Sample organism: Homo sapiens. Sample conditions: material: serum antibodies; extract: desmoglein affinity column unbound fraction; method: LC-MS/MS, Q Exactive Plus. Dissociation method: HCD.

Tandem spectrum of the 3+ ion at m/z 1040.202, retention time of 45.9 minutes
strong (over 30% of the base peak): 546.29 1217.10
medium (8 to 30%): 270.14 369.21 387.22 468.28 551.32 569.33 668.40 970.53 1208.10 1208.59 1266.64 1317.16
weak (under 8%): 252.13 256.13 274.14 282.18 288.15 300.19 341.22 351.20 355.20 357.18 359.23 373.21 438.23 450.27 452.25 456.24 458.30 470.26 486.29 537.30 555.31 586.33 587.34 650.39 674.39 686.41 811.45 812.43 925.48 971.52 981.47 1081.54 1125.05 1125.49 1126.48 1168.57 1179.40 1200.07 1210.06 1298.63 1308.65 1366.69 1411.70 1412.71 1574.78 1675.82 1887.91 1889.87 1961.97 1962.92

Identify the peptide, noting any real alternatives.
LSSVVTVPSSSLGTQTYIC[Carbamidomethyl]NVNHKPSNTK 99%

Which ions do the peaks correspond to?
1217.10 -> y22^2 | 546.29 -> y5 | 1208.59 -> y22-NH3^2 | 369.21 -> b4-H2O | 569.33 -> b6-H2O | 1317.16 -> y24^2 | 1208.10 -> y22-H2O^2 | 270.14 -> b3-H2O | 668.40 -> b7-H2O | 468.28 -> b5-H2O | 1266.64 -> y23^2 | 387.22 -> b4 | 1887.91 -> y16-NH3 | 674.39 -> y6 | 1298.63 -> y11 | 1366.69 -> y25^2 | 486.29 -> b5 | 373.21 -> int. SSVV | 587.34 -> b6 | 925.48 -> y8 | 282.18 -> int. VVT-H2O | 458.30 -> a5 | 256.13 -> int. SSV-H2O | 359.23 -> a4 | 981.47 -> y17^2 | 811.45 -> y7 | 1125.05 -> y20^2 | 300.19 -> int. VVT | 1081.54 -> y19^2 | 1168.57 -> y21^2 | 1574.78 -> y13 | 288.15 -> b3 | 1412.71 -> y12 isotope | 1411.70 -> y12 | 1961.97 -> y17 | 686.41 -> b7 | 1675.82 -> y14 | 274.14 -> int. SSV | 1308.65 -> y24-NH3^2

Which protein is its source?
Immunoglobulin gamma-1 heavy chain (P0DOX5), residues 184 to 212 (shared; other genes: 1).

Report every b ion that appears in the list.
b3, b4, b5, b6 and b7.

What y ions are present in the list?
y5, y6, y7, y8, y11, y12, y13, y14, y17, y19, y20, y21, y22, y23, y24 and y25.